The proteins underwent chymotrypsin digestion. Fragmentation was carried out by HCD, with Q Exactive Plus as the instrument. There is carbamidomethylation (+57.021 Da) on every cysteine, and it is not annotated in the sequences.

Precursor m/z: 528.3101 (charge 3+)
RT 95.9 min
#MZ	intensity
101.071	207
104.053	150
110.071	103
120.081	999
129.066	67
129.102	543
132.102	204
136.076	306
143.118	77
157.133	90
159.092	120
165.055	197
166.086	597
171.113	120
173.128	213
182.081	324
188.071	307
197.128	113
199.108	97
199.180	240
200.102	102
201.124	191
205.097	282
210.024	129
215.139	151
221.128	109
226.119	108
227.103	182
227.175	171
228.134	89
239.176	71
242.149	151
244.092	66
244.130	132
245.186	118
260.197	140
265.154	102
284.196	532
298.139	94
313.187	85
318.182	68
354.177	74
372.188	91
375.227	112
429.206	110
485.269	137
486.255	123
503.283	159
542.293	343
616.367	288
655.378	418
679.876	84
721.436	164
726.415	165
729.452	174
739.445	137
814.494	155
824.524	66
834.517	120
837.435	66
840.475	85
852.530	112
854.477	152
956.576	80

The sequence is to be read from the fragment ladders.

Given a precursor m/z of 528.3101 and a charge of 3+, the neutral mass equals 1581.908 Da.

Beginning at water plus a proton (19.018), read the y ions from the C-terminus:
y1 132.102: +113.084 = L/I
y2 260.197: +128.095 = K
y3 375.227: +115.030 = D
y4 503.283: +128.056 = Q
y5 616.367: +113.084 = L/I
y6 729.452: +113.085 = L/I
Final y -> MH+: 853.46 = a gap of unknown composition

The b series goes from the N-terminus, and its starting value is a proton (1.007):
b2 244.130: +243.123 = a gap consistent with D + K, or R + S
b4 429.206: +185.076 = a gap consistent with A + N, or G + Q
b5 542.293: +113.087 = L/I
b6 655.378: +113.085 = L/I
b7 726.415: +71.037 = A
b8 854.477: +128.062 = Q

So far the sequence reads <gap 243.123><gap 185.076>LLAQLLQDKL, with masses in place of the unread parts. Each L may be isoleucine.

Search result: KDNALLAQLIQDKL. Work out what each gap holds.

243.123 = KD (calculated 243.122)
185.076 = NA (calculated 185.080)
Its calculated mass is 1581.909 Da, and the precursor gives 1581.908.

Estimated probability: 99%
Annotated peaks: 101.071 = Imm-Q, 132.102 = y1+, 226.119 = b2-H2O+, 227.103 = b2-NH3+, 244.130 = b2+, 260.197 = y2+, 313.187 = internal-LAQ, 372.188 = internal-QDK, 375.227 = y3+, 429.206 = b4+, 485.269 = y4-H2O+, 486.255 = y4-NH3+, 503.283 = y4+, 542.293 = b5+, 616.367 = y5+, 655.378 = b6+, 726.415 = b7+, 729.452 = y6+, 854.477 = b8+